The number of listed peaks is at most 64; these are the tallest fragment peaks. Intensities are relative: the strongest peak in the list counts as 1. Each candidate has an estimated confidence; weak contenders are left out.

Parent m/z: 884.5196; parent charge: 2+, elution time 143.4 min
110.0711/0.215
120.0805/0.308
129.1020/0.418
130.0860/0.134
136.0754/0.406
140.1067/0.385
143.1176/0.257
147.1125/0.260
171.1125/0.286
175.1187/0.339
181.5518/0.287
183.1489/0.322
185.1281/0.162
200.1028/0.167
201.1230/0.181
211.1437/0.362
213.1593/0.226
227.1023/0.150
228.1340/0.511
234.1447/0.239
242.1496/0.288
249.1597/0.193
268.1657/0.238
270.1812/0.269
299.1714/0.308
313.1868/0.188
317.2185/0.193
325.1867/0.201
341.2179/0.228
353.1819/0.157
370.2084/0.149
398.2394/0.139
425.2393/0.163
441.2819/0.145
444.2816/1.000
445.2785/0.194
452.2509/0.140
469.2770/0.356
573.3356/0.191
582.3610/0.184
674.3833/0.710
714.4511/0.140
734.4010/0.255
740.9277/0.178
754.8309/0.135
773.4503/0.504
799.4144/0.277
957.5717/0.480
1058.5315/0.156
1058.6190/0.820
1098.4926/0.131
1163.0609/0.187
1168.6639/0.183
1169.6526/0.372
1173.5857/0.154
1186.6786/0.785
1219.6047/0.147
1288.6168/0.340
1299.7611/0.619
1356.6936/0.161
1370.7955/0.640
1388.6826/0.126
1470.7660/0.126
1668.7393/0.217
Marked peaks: [(147.1125, "y1"), (317.2185, "y3"), (445.2785, "y4"), (573.3356, "y5"), (674.3833, "y6"), (773.4503, "y7"), (957.5717, "y8"), (1058.6190, "y9"), (1186.6786, "y10"), (1299.7611, "y11"), (1370.7955, "y12"), (171.1125, "b2"), (270.1812, "b3"), (398.2394, "b4"), (469.2770, "b5"), (582.3610, "b6"), (129.1020, "y1-H2O"), (130.0860, "y1-NH3"), (1168.6639, "y10-H2O"), (1169.6526, "y10-NH3"), (740.9277, "y13-H2O++"), (452.2509, "b5-NH3"), (143.1176, "a2"), (441.2819, "a5"), (185.1281, "internal-AL"), (200.1028, "internal-QA"), (201.1230, "internal-VT"), (213.1593, "internal-LV"), (228.1340, "internal-VQ"), (242.1496, "internal-LQ"), (299.1714, "internal-VQA"), (313.1868, "internal-QAL"), (341.2179, "internal-LVQ")]
Peptide candidates:
- GLVQALQTK[+56.0262]VTQQGLK - 90%
Mass error: -0.4 ppm; Bonds covered: 13 of 15; Protein's organism: Homo sapiens

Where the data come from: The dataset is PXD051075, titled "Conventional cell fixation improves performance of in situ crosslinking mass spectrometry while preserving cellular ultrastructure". Organisms in this study: Escherichia coli and Homo sapiens. Sample conditions: strain: A549; material: cells; treatment: 4% formaldehyde fixation; dose: 1 mM labeling reagent; time: 30 min labeling; medium: Ham's F-12K with 10% FBS. Digested with trypsin. Peptides were fragmented with HCD and the spectra were recorded on Orbitrap Eclipse.